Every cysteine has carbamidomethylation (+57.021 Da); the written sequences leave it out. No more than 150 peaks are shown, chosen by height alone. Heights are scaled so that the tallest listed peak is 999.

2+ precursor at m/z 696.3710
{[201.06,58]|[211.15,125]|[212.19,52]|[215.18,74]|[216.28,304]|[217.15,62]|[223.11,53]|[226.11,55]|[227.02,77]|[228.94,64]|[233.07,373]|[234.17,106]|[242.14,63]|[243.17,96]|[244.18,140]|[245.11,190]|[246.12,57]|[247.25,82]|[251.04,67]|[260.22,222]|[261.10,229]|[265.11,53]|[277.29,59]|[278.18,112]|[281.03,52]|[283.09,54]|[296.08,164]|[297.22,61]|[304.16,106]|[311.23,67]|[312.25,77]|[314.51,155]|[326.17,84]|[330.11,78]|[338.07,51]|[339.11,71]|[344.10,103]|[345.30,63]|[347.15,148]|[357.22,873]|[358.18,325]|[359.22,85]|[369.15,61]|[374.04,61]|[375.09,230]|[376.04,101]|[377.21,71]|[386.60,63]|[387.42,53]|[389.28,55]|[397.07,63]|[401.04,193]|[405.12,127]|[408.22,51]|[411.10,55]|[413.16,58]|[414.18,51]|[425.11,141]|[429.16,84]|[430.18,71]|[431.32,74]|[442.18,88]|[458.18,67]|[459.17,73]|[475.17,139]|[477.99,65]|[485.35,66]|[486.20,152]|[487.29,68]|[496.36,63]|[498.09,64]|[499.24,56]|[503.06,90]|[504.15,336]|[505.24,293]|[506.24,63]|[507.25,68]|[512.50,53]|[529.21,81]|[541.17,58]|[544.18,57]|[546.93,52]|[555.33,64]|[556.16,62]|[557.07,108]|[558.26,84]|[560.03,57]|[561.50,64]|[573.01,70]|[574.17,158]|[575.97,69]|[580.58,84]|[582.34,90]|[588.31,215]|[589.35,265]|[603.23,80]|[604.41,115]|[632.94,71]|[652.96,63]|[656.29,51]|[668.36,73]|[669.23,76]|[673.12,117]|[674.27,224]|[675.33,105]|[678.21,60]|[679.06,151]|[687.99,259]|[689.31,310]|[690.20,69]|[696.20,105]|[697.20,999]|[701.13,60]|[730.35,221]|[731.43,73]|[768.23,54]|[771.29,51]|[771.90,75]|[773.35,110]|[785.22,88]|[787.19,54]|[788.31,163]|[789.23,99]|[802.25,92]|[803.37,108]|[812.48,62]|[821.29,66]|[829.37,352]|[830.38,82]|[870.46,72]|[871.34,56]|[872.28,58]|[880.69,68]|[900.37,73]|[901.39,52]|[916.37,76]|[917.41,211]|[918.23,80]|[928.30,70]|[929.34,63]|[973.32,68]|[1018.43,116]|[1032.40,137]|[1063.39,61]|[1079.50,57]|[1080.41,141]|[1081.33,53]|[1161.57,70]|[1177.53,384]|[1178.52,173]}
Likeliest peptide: QSPYNQAVFPLK - 99%
Modified residues: none; Calculated mass: 1390.7245 Da; Mass error: +2.1 ppm; Explained intensity: 18%; Cleavages seen: 8 of 11; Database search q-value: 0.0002; Protein match: Putative teichuronic acid biosynthesis glycosyltransferase TuaH (tuaH, O32267); Protein positions: 301-312; Organism: Bacillus subtilis; Order not fixed by the main ion series: Q1-S2, N5-Q6, L11-K12
Fragment assignments: [(260.22, "y_2"), (357.22, "y_3"), (504.15, "y_4"), (603.23, "y_5"), (674.27, "y_6"), (916.37, "y_8"), (1079.50, "y_9"), (216.28, "b_2"), (242.14, "y_2-18"), (243.17, "y_2-17"), (486.20, "y_4-18"), (296.08, "b_3-17"), (458.18, "b_4-18"), (459.17, "b_4-17"), (771.29, "b_7-18"), (870.46, "b_8-18"), (1018.43, "b_9-17"), (675.33, "y_6 isotope")]

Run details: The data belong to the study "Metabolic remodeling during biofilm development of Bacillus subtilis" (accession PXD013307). The sample was obtained from Bacillus subtilis subsp. subtilis NCIB 3610 = ATCC 6051 = DSM 10. Sample details: strain: NCIB 3610; material: pellicle biofilm cells; time: 32 h. enzyme=trypsin. Fragmented by HCD. Fragment m/z values are accurate only to about 0.5.